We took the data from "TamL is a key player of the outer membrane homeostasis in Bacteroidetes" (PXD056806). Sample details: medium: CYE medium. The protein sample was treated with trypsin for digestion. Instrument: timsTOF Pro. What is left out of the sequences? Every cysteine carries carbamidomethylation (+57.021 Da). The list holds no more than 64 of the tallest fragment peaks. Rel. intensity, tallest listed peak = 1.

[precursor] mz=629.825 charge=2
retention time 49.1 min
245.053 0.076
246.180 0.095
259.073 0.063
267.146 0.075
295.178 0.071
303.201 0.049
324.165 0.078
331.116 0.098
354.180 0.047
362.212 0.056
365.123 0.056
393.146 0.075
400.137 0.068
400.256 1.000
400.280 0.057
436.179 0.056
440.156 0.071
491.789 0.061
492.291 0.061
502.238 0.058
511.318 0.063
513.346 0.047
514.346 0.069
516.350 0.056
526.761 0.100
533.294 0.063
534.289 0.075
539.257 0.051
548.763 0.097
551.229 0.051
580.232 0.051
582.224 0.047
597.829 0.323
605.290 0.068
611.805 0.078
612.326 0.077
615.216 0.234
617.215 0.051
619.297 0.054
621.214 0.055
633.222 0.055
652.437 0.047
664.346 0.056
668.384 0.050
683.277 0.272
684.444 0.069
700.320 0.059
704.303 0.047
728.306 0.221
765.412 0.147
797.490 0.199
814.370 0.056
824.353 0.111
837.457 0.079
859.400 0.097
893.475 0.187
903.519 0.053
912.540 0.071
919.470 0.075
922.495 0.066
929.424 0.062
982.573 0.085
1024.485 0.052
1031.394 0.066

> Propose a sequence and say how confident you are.
  EM(+15.99)ANNGLIPGVK (confidence 99%)

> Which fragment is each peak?
400.256 is y4, 597.829 is prec-CH4SO++, 615.216 is b6-H2O, 728.306 is b7-H2O, 797.490 is y8, 859.400 is b8, 246.180 is y2, 982.573 is y10, 259.073 is b2-H2O, 491.789 is y10++, 492.291 is y10++ M+1, 633.222 is b6, 303.201 is y3, 513.346 is y5

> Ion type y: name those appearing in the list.
y2, y3, y4, y5, y8 and y10.